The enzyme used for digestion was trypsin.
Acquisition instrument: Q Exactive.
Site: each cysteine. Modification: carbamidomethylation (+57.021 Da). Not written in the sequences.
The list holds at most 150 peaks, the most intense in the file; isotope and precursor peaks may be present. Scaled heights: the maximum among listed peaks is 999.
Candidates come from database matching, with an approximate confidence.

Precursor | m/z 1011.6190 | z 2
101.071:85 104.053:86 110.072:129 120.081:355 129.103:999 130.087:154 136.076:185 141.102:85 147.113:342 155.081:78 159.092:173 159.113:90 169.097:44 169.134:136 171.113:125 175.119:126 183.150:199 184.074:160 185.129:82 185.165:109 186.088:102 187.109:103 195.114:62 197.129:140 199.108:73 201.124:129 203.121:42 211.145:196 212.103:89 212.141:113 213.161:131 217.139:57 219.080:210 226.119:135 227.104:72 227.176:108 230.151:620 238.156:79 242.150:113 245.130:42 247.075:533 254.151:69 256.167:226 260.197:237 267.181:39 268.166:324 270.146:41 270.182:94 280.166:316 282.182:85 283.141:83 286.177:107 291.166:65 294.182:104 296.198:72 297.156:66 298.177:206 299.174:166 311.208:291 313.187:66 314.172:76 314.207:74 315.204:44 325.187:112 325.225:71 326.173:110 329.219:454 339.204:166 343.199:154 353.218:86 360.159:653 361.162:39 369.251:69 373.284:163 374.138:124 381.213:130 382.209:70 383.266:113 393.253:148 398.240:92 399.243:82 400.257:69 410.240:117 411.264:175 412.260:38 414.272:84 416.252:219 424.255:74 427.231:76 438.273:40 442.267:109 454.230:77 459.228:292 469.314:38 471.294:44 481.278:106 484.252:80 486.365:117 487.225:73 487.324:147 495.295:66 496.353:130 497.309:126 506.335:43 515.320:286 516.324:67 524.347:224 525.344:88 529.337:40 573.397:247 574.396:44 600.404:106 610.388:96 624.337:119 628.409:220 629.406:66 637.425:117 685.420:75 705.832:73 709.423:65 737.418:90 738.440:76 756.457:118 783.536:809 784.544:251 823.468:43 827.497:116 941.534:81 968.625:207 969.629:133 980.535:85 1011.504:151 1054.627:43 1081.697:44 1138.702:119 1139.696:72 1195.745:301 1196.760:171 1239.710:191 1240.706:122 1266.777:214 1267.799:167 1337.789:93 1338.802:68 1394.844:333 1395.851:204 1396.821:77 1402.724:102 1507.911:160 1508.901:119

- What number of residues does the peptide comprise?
  Its length is 21 residues.

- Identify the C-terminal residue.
  The residue is lysine (K).

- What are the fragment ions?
  101.07 = Imm-Q, 129.10 = y1-H2O, 130.09 = y1-NH3, 147.11 = y1, 186.09 = internal AGG, 212.14 = b2-H2O, 230.15 = b2, 242.15 = internal LGA, 260.20 = y2, 268.17 = internal VSV-H2O, 270.18 = internal VLG, 280.17 = internal PLS-H2O, 283.14 = internal GQP, 286.18 = internal VSV, 296.20 = internal LSL-H2O, 298.18 = internal PLS, 299.17 = internal IGQ, 311.21 = b3-H2O, 313.19 = internal LGAA, 314.21 = internal LSL, 315.20 = internal KVS, 329.22 = b3, 339.20 = internal QPL, 373.28 = y3, 398.24 = b4-H2O, 411.26 = internal PLSL, 414.27 = internal KVSV, 416.25 = b4, 486.37 = y4, 487.32 = a5, 497.31 = b5-H2O, 515.32 = b5, 516.32 = b5 13C, 524.35 = internal PLSLL, 573.40 = y5, 574.40 = y5 13C, 610.39 = b6-H2O, 628.41 = b6, 637.43 = internal PLSLLL, 685.42 = b7, 738.44 = b8-H2O, 756.46 = b8, 783.54 = y7, 784.54 = y7 13C, 827.50 = b9, 941.53 = b11, 968.63 = y9, 969.63 = y9 13C, 1054.63 = b12, 1081.70 = y10, 1138.70 = y11, 1139.70 = y11 13C, 1195.75 = y12, 1239.71 = b14, 1240.71 = b14 13C, 1266.78 = y13, 1394.84 = y15, 1395.85 = y15 13C, 1507.91 = y16

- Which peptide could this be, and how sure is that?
  TKVSVLGAAGGIGQPLSLLLK, probability 0.99

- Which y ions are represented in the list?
  y1, y2, y3, y4, y5, y7, y9, y10, y11, y12, y13, y15 and y16.

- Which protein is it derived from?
  Malate dehydrogenase (tca-15, Q7S1D6), residues 20 to 40.

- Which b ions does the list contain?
  b2, b3, b4, b5, b6, b7, b8, b9, b11, b12 and b14.